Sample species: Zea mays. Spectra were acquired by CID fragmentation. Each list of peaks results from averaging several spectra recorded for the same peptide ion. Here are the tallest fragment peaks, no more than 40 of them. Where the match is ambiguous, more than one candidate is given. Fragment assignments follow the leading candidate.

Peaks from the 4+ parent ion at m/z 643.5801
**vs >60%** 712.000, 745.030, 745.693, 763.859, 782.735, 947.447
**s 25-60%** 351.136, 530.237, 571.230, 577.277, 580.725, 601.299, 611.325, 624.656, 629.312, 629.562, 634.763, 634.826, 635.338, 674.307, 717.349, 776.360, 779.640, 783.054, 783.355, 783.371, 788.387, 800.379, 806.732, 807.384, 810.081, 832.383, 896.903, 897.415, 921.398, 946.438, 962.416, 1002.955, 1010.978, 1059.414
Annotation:
- 800.38: y8
- 763.86: y14++
- 832.38: y15++ +H
- 896.90: y16++ +E
- 946.44: y17++ +V
- 1010.98: y18++ +E
- 674.31: y18+++
- 712.00: y19+++ +L
- 745.03: y20+++ +V
- 782.74: y21+++ +L
- 629.31: y23++++ +PA
- 783.36: y8-NH3
- 629.56: y23++++ isotope
- 897.42: y16++ isotope
Peptide: GPALVLEVEHC[Carbamidomethyl]VVRPDAPAEEAGR [fairly confident]
Elemental formula: C110H179N33O36S; Bond coverage: 10 of 23; Stretches of unproven order: P2-A3, C11-D16, A17-R24